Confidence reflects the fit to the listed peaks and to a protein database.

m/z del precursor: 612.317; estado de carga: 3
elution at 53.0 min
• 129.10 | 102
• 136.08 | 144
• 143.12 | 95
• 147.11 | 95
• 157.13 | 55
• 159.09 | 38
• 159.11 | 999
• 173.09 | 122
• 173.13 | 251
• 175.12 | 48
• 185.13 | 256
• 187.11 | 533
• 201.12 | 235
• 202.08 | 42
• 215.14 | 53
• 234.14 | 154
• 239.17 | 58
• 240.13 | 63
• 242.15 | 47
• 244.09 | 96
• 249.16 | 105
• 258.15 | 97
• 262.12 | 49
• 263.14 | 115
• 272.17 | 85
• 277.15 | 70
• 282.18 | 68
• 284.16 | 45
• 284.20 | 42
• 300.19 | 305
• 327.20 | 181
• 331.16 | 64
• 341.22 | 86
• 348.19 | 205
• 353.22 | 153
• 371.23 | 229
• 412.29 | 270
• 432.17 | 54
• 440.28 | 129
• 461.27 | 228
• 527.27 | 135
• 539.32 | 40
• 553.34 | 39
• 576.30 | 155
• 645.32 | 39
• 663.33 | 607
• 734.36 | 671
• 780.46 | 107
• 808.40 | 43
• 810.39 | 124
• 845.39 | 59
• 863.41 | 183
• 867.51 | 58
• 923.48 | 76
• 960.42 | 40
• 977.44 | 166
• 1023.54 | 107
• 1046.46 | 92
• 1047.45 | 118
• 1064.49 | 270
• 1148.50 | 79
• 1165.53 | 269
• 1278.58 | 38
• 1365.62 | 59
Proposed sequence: SVIAVSLTSNEASDLNSK (99%)
Calculated mass: 1833.9320 Da | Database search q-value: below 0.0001 | Organism: Sordaria macrospora | Order taken from the database: S1-V2, V5-L7
Explained peaks: 129.10 [y1-H2O], 147.11 [y1], 157.13 [int IA-CO], 159.11 [a2], 173.13 [int SL-CO], 185.13 [int IA], 187.11 [b2], 201.12 [int SL], 202.08 [int SN], 215.14 [int LT], 234.14 [y2], 240.13 [int AVS-H2O], 244.09 [int NE], 258.15 [int AVS], 282.18 [b3-H2O], 284.20 [int VIA], 300.19 [b3], 331.16 [y3-NH3], 348.19 [y3], 353.22 [b4-H2O], 371.23 [b4], 432.17 [int TSNE], 461.27 [y4], 539.32 [b6-H2O], 576.30 [y5], 645.32 [y6-H2O], 663.33 [y6], 734.36 [y7], 845.39 [y8-H2O], 863.41 [y8], 960.42 [y9-NH3], 977.44 [y9], 1046.46 [y10-H2O], 1047.45 [y10-NH3], 1064.49 [y10], 1148.50 [y11-NH3], 1165.53 [y11]

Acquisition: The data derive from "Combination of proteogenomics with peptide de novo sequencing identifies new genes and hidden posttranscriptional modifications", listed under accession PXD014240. Source species: Sordaria macrospora. Conditions of this sample: strain: R19027 (wild type); genotype: wild type; genome: PRJNA391581; material: mycelium; time: 7 days; medium: BMM liquid medium; method: trypsin digestion, pH 8. For digestion, trypsin was used.